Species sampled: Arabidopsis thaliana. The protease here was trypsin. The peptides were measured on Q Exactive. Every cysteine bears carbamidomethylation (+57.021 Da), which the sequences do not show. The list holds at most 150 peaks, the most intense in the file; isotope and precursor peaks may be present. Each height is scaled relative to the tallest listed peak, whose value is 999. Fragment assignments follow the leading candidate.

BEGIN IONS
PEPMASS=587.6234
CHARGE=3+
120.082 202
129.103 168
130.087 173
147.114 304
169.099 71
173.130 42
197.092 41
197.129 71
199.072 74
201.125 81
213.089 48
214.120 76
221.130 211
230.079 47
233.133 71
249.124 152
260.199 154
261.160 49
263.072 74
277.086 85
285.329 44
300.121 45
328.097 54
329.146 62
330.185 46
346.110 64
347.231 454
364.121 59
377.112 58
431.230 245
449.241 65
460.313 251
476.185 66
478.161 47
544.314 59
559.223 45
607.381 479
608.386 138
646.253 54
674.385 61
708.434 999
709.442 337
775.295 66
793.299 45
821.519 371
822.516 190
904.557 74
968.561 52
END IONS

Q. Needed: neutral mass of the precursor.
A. 1759.848 Da; that is (m/z − 1.00728) times 3.

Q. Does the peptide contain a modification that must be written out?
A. Yes. Mods: oxidation on M4 and oxidation on M8.

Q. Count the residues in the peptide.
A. The peptide is 15 residues long.

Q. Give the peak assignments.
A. 120.082 = immonium F | 129.103 = y1-H2O+ | 130.087 = y1-NH3+ | 147.114 = y1+ | 173.130 = internal-LS-CO | 197.092 = b2-NH3+ | 201.125 = internal-LS | 214.120 = b2+ | 221.130 = internal-TF-CO | 230.079 = internal-ND | 249.124 = internal-TF | 260.199 = y2+ | 261.160 = internal-FL | 263.072 = internal-DM(+15.99) | 277.086 = internal-EM(+15.99) | 329.146 = b3+ | 346.110 = internal-DM(+15.99)T-H2O | 347.231 = y3+ | 364.121 = internal-DM(+15.99)T | 377.112 = internal-NDM(+15.99) | 449.241 = internal-TFLS | 460.313 = y4+ | 476.185 = b4+ | 478.161 = internal-NDM(+15.99)T | 559.223 = b5-H2O+ | 607.381 = y5+ | 608.386 = y5+ isotope | 646.253 = b6-H2O+ | 708.434 = y6+ | 709.442 = y6+ isotope | 775.295 = b7-H2O+ | 821.519 = y7+ | 822.516 = y7+ isotope | 904.557 = y8-CH4SO+ | 968.561 = y8+

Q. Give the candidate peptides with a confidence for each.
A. VNDM(+15.99)TSEM(+15.99)ITFLSIK (high, 99%)

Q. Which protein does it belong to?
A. Thiohydroximate-O-sulfate sulfur/sulfate-lyase (nitrile-forming) NSP1 (NSP1, Q9SDM9), residues 84 to 98; number of other genes with the same peptide: 2.